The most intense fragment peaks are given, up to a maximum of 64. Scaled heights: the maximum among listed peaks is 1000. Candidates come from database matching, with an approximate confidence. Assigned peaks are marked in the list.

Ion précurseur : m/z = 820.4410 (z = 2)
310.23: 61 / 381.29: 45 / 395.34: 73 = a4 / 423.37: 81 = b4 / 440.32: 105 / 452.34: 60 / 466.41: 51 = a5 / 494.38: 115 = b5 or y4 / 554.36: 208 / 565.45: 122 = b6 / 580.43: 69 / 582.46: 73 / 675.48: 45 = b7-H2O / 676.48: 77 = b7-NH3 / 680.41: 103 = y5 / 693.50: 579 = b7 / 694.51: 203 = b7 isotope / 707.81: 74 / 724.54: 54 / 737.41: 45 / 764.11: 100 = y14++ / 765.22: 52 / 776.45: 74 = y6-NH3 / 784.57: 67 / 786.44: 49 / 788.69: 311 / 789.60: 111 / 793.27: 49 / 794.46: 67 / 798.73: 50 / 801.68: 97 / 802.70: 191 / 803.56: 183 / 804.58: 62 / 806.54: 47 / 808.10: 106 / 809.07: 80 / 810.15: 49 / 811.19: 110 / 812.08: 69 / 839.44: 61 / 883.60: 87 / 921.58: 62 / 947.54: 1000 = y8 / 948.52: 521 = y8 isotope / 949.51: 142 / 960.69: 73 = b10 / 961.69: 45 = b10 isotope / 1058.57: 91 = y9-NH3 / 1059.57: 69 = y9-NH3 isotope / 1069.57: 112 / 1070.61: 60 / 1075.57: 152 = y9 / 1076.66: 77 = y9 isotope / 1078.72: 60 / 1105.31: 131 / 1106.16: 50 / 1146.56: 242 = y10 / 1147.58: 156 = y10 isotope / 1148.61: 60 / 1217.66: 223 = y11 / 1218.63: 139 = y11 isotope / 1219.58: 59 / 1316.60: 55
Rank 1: LPLVAAQPGIWM[Oxidation]AEK
How sure: near certain
Other contenders: none
Monoisotopic mass: 1638.8803 Da; Intensity explained: 56%; Bonds covered: 6 of 14

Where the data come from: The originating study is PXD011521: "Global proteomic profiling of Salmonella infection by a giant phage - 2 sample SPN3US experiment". Enzymatic digestion was performed using trypsin. Run on LTQ Orbitrap Velos. The fragment scans are low resolution (about ±0.5 m/z).